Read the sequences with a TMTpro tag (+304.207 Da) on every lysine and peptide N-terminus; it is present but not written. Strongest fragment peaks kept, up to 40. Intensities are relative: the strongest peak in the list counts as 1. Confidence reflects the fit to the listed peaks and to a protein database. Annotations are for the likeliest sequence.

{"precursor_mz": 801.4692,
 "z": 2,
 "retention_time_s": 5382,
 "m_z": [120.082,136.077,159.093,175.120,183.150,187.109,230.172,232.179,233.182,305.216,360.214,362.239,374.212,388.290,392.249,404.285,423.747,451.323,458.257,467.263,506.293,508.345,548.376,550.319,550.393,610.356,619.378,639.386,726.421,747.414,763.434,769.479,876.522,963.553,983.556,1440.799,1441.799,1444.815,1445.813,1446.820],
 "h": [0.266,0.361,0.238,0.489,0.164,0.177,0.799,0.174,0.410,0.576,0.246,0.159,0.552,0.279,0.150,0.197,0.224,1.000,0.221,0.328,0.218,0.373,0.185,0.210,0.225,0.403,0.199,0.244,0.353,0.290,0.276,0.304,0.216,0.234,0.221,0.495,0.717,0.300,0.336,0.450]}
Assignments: 451.323 is y1 +K; 508.345 is y2 +G; 639.386 is y3 +M; 726.421 is y4 +S; 983.556 is y7 +GSL; 362.239 is b1 +G; 506.293 is b3 +GS; 619.378 is b4 +L; 763.434 is b6 +GS; 876.522 is b7 +L; 963.553 is b8 +S; 305.216 is intact tag
Best candidate: GGSLGSLSMGK
Posterior probability: 0.99
Mods: only the fixed ones | Molecular formula: C56[13C]14H122N14[15N]4O21S | Monoisotopic mass: 1600.9104 Da | Precursor mass error: +8.4 ppm | Bonds covered: 8 of 10 | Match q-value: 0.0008

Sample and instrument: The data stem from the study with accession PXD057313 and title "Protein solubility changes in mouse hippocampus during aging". The analysed material came from Mus musculus. Experimental condition: run type: fraction series; material: hippocampus; fraction: 11. Proteolysis was carried out with trypsin. Fragmentation: HCD; instrument: Orbitrap Exploris 480.